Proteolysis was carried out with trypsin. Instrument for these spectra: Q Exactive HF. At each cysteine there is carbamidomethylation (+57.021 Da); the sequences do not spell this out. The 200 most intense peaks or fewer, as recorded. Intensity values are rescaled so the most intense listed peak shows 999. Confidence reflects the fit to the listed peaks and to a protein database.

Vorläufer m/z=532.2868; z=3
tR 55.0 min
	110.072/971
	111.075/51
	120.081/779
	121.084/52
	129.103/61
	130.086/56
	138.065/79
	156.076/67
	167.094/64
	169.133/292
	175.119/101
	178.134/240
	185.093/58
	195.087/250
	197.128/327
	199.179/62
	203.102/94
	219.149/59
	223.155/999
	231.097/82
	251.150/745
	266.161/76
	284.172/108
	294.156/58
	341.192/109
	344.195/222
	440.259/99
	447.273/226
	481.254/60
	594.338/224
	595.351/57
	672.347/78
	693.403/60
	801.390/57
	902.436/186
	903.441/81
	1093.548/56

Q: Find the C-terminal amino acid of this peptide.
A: It is lysine (K).

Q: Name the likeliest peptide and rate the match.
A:
- HIPVFVTETMVGHK (almost certain)

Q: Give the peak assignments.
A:
110.072,imm(H)
111.075,imm(H) M+1
120.081,imm(F)
121.084,imm(F) M+1
129.103,y1-H2O
130.086,y1-NH3
167.094,int(GH-CO)
169.133,int(PV-CO)
195.087,int(GH)
197.128,int(PV)
203.102,int(TE-CO)
223.155,a2
231.097,int(TE)
251.150,b2
266.161,y2-H2O
284.172,y2
294.156,int(VGH)
341.192,y3
344.195,int(PVF)
440.259,y4
447.273,b4
594.338,b5
672.347,y6
693.403,b6
801.390,y7
902.436,y8
903.441,y8 M+1

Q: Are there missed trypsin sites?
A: None.

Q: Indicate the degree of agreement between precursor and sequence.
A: By calculation the m/z is 532.2852, which means an error of +3.0 ppm.